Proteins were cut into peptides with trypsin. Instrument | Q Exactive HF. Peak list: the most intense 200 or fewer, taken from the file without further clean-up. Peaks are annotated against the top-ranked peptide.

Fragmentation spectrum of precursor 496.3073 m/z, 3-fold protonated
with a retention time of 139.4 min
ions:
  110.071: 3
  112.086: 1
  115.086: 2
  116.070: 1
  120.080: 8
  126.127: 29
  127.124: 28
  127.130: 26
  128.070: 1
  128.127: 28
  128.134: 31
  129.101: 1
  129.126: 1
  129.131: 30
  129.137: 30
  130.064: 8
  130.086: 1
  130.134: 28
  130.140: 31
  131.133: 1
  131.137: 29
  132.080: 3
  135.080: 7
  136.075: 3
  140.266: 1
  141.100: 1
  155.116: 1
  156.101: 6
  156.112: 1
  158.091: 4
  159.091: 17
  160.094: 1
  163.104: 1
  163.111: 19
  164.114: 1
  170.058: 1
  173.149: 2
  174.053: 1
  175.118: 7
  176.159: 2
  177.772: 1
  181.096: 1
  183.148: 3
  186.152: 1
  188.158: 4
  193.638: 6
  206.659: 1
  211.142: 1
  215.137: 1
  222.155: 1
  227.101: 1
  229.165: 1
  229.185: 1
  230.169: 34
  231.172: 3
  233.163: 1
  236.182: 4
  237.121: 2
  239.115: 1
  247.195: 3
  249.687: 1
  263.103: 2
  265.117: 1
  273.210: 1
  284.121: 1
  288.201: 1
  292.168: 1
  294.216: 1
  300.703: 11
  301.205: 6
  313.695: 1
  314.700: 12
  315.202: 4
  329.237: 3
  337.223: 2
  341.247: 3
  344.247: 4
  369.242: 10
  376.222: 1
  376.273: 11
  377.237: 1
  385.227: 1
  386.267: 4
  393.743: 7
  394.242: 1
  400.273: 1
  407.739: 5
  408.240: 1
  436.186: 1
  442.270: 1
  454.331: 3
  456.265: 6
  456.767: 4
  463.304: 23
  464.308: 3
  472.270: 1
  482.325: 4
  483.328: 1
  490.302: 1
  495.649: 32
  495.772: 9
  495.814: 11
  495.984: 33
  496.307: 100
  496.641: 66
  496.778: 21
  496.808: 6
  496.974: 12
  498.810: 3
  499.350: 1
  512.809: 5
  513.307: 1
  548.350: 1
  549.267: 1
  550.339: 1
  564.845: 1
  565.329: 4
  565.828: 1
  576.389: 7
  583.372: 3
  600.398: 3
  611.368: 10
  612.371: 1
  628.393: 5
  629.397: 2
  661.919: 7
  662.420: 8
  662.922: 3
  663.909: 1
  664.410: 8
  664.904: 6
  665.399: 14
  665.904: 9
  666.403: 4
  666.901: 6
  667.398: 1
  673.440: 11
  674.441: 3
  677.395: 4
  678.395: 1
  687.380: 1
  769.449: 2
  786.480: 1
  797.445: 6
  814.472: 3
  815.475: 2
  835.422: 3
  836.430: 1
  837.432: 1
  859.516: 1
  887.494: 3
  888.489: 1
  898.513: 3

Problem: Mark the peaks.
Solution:
mz,ion
376.273,y1
463.304,y2
576.389,y3
673.440,y4
337.223,y4++
859.516,y5
386.267,b1
193.638,b1++
499.350,b2
628.393,b3
314.700,b3++
814.472,b4
407.739,b4++
456.265,b5++
512.809,b6++
482.325,b2-NH3
611.368,b3-NH3
797.445,b4-NH3
600.398,a3
786.480,a4
490.302,parent-H2O+++
496.307,parent+++
112.086,Imm-R-NH3
159.091,Imm-W
230.169,whole tag
126.127,reporter ion
127.124,reporter ion
127.130,reporter ion
128.127,reporter ion
128.134,reporter ion
129.126,reporter ion
129.131,reporter ion
129.137,reporter ion
130.134,reporter ion
130.140,reporter ion
131.133,reporter ion
131.137,reporter ion
160.094,Imm-W isotope
231.172,whole tag isotope
315.202,b3++ isotope
408.240,b4++ isotope
456.767,b5++ isotope
464.308,y2 isotope
483.328,b2-NH3 isotope
496.641,parent+++ isotope
496.974,parent+++ 2nd isotope
513.307,b6++ isotope
612.371,b3-NH3 isotope
629.397,b3 isotope
674.441,y4 isotope
815.475,b4 isotope

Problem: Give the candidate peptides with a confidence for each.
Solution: [TMT6plex]-RLEWPLSK[TMT6plex]
Probability: 0.99

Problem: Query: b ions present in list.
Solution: b1, b2, b3, b4, b5 and b6.

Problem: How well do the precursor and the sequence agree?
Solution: Error in ppm: -4.9 (calculated m/z 496.3097).

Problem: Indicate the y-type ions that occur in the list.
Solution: y1, y2, y3, y4 and y5.

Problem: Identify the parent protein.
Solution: Glyoxalase domain-containing protein 4 (Glod4, Q5I0D1, Rattus norvegicus), residues 102 to 109; it is shared, with other genes numbering 1.